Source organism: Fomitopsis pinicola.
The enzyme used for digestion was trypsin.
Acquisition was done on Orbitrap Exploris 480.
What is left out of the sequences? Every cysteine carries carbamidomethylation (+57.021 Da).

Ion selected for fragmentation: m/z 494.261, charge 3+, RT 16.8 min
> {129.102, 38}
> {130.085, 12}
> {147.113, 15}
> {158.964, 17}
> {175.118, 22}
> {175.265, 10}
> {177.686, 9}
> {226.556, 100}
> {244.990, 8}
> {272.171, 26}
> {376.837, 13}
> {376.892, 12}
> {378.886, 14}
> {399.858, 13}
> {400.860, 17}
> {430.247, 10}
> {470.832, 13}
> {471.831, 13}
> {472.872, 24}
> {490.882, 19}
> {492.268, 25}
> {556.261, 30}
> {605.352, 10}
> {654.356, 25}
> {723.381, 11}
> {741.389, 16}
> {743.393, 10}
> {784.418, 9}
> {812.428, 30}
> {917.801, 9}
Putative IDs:
1) RPITADSAIM[Oxidation]HPR 0.99
Chemical formula: C62H105N21O19S; Matched intensity: 34%; Backbone bonds with an ion: 6 of 12; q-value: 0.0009; Source protein: Clathrin heavy chain (FOMPIDRAFT_98027, S8FRR9); Location: 64-76; Residues the ladder does not order: R1-D6, M10-H11
Peak identities:
- 175.118: y1
- 272.171: y2
- 492.268: y4-CH4SO
- 556.261: y4
- 605.352: y5-CH4SO
- 654.356: b6
- 723.381: b7-H2O
- 741.389: b7
- 812.428: b8